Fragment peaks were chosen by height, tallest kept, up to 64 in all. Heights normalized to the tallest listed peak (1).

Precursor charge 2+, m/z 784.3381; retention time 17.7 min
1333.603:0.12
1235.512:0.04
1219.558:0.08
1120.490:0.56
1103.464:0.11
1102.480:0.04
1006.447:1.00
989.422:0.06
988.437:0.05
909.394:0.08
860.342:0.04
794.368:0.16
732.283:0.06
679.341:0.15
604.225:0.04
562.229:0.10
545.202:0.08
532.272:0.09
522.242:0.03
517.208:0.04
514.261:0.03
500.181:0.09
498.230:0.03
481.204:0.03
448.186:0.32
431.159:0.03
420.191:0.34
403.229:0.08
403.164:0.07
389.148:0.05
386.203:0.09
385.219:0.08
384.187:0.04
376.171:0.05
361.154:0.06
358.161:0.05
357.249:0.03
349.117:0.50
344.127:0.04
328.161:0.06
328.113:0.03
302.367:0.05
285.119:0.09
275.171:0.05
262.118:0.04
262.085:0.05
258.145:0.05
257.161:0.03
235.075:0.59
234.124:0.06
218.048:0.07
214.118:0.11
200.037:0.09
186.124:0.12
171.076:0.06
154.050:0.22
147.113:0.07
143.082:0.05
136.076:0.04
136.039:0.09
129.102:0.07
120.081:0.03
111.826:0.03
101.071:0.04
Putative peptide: SM[+15.9949]NVNPDDFEQQK
Match probability: 99%
Modified residues: oxidation on M2
Molecular formula: C64H98N18O26S
Theoretical neutral mass: 1566.6620 Da
Share of listed intensity explained: 82%
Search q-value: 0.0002
Observed mass: 1566.662 Da
Order not shown by the fragments: S1-M2
Peaks accounted for:
1333.603:0.12 y11
1235.512:0.04 unassigned
1219.558:0.08 y10
1120.490:0.56 y9
1103.464:0.11 y9-NH3
1102.480:0.04 y9-H2O
1006.447:1.00 y8
989.422:0.06 y8-NH3
988.437:0.05 y8-H2O
909.394:0.08 y7
860.342:0.04 unassigned
794.368:0.16 y6
732.283:0.06 internal PDDFEQ
679.341:0.15 y5
604.225:0.04 internal PDDFE
562.229:0.10 b5
545.202:0.08 b5-NH3
532.272:0.09 y4
522.242:0.03 unassigned
517.208:0.04 unassigned
514.261:0.03 y4-H2O
500.181:0.09 unassigned
498.230:0.03 b5-CH4SO
481.204:0.03 unassigned
448.186:0.32 b4
431.159:0.03 b4-NH3
420.191:0.34 a4
403.229:0.08 y3
403.164:0.07 unassigned
389.148:0.05 unassigned
386.203:0.09 y3-NH3
385.219:0.08 y3-H2O
384.187:0.04 b4-CH4SO
376.171:0.05 unassigned
361.154:0.06 internal M[+15.9949]NV
358.161:0.05 unassigned
357.249:0.03 unassigned
349.117:0.50 b3
344.127:0.04 unassigned
328.161:0.06 internal NVN
328.113:0.03 internal PDD
302.367:0.05 unassigned
285.119:0.09 b3-CH4SO
275.171:0.05 y2
262.118:0.04 unassigned
262.085:0.05 internal M[+15.9949]N
258.145:0.05 y2-NH3
257.161:0.03 y2-H2O
235.075:0.59 b2
234.124:0.06 unassigned
218.048:0.07 unassigned
214.118:0.11 internal NV
200.037:0.09 unassigned
186.124:0.12 internal NV-CO
171.076:0.06 b2-CH4SO
154.050:0.22 unassigned
147.113:0.07 y1
143.082:0.05 unassigned
136.076:0.04 unassigned
136.039:0.09 unassigned
129.102:0.07 y1-H2O
120.081:0.03 imm(F)
111.826:0.03 unassigned
101.071:0.04 imm(Q)

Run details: Origin (species): Legionella pneumophila. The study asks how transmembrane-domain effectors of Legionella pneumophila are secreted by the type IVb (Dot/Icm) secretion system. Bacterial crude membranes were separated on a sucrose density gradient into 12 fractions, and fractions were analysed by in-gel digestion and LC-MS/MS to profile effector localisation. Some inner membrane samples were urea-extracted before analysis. Cleaved with trypsin. Run on Q Exactive, fragmented with HCD.